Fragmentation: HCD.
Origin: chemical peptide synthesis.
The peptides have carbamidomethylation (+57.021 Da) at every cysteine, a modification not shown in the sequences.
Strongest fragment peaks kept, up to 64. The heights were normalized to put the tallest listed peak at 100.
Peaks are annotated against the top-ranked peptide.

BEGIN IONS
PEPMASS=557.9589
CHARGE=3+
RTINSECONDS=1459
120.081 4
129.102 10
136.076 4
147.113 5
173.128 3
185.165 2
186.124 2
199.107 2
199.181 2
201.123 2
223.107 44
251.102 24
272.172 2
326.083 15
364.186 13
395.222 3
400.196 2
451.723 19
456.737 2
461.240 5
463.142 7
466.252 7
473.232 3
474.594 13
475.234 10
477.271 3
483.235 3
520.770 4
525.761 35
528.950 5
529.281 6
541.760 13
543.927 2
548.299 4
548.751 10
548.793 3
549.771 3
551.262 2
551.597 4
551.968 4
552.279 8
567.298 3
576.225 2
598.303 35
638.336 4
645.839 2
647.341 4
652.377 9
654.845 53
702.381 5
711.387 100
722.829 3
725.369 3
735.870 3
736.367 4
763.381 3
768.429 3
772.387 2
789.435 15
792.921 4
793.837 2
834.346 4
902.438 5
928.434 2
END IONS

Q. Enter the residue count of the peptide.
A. Residues: 14.

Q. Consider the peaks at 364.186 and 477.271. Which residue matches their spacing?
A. The spacing of 113.085 matches leucine or isoleucine (L/I), whose residue mass is 113.084.

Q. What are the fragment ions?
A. [(147.113, "y(1)"), (473.232, "y(8)++"), (541.760, "y(9)++"), (598.303, "y(10)++"), (654.845, "y(11)++"), (711.387, "y(12)++"), (474.594, "y(12)+++"), (792.921, "y(13)++"), (528.950, "y(13)+++"), (251.102, "b(2)"), (364.186, "b(3)"), (477.271, "b(4)"), (763.381, "b(13)++"), (129.102, "y(1)-H2O"), (928.434, "y(8)-NH3"), (645.839, "y(11)-H2O++"), (702.381, "y(12)-H2O++"), (223.107, "a(2)"), (552.279, "prec-NH3+++"), (136.076, "immonium Y"), (529.281, "y(13)+++ M+1")]

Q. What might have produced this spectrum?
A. SYLIIHMRTHSGEK
Estimated confidence: almost certain, 99%
Looks chimeric with: KECTWEISATPGHR [z=3] - y(4) 466.252, y(5) 567.298, y(6) 638.336, y(7) 725.369, b(6) 834.346